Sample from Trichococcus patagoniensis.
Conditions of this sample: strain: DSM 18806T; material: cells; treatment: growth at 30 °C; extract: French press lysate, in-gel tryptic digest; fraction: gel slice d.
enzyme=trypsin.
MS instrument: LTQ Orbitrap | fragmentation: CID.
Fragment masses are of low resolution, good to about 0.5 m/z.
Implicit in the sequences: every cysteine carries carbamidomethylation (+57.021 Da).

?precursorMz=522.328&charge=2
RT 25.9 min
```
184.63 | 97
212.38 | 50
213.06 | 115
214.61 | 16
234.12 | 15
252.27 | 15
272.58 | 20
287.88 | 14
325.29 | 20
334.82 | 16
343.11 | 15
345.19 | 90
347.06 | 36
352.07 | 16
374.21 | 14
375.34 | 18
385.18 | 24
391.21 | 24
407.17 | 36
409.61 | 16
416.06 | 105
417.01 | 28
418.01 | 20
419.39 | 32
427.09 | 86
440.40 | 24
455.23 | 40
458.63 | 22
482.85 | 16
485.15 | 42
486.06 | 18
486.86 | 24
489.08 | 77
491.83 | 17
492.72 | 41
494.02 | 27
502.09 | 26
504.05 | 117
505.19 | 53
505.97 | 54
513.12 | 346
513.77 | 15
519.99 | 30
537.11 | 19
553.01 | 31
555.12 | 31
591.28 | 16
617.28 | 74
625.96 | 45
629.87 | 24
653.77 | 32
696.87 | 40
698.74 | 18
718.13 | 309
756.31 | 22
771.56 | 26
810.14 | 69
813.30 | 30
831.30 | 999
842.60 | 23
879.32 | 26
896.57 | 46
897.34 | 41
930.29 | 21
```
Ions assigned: y8 = 831.30; prec-18(2+) = 513.12; y7 = 718.13; b2 = 213.06; y8(2+) = 416.06; b4 = 427.09; y5 = 489.08; y6 = 617.28; y3 = 347.06; b5 = 555.12; y8-18 = 813.30; b9-18 = 879.32; y9 = 930.29
Possible peptides:
#1 LVLTQAALSK (confidence 99%)
PTMs: none
Chemical formula: C47H86N12O14
Calculated mass: 1042.6386 Da
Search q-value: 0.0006
Taxon: Trichococcus patagoniensis
Residues the ladder does not order: L8-K10